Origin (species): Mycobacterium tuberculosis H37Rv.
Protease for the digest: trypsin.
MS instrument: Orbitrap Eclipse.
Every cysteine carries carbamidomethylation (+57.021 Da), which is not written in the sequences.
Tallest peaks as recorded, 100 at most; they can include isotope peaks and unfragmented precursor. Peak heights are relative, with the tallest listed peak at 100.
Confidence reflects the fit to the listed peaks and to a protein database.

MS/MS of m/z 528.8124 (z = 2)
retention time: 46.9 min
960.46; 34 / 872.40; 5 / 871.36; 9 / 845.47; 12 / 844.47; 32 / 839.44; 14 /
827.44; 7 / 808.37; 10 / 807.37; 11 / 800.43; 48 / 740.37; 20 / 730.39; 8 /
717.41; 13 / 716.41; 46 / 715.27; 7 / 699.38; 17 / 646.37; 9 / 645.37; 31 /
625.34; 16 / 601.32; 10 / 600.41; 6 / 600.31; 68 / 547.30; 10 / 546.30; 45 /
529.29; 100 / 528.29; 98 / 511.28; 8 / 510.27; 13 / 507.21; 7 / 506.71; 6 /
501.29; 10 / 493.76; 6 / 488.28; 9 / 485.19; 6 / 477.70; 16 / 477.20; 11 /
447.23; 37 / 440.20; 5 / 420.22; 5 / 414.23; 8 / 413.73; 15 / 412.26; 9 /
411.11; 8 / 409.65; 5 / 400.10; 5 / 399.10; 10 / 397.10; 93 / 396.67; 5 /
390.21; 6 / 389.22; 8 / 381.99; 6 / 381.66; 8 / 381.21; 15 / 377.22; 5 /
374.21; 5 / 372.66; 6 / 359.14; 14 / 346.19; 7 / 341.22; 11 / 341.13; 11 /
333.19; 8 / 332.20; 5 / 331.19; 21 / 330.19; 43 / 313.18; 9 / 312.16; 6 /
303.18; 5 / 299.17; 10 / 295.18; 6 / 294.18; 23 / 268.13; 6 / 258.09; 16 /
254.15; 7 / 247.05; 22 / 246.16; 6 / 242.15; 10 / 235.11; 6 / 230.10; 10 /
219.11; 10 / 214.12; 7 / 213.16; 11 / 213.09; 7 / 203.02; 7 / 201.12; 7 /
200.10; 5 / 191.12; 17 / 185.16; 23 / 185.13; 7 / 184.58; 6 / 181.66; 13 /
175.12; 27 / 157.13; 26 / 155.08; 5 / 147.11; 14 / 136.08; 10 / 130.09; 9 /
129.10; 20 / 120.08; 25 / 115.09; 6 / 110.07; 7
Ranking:
1. VLQAVVGGSAR - 99%
Chemical formula: C45H81N15O14
Theoretical neutral mass: 1055.6087 Da
Explained intensity: 25%
Bond coverage: 9 of 10
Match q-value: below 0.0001
Protein: DUF5642 domain-containing protein (Rv0999, O05582)
Position in protein: 191-201
Order not shown by the fragments: V1-L2
Assignments:
- 175.12: y1
- 185.16: a2
- 213.16: b2
- 214.12: internal VGG
- 246.16: y2
- 299.17: internal QAV
- 333.19: y3
- 341.22: b3
- 390.21: y4
- 412.26: b4
- 413.73: y9-H2O^2+
- 414.23: y9-H2O^2+ 13C
- 447.23: y5
- 546.30: y6
- 547.30: y6 13C
- 645.37: y7
- 646.37: y7 13C
- 699.38: y8-NH3
- 716.41: y8
- 717.41: y8 13C
- 827.44: y9-NH3
- 844.47: y9
- 845.47: y9 13C
Probably mixed in: AFVDHVVDR/2 at m/z 529.28, with b2 219.11, y3 389.22, y4 488.28, y5 625.34, y6 740.37, y7 839.44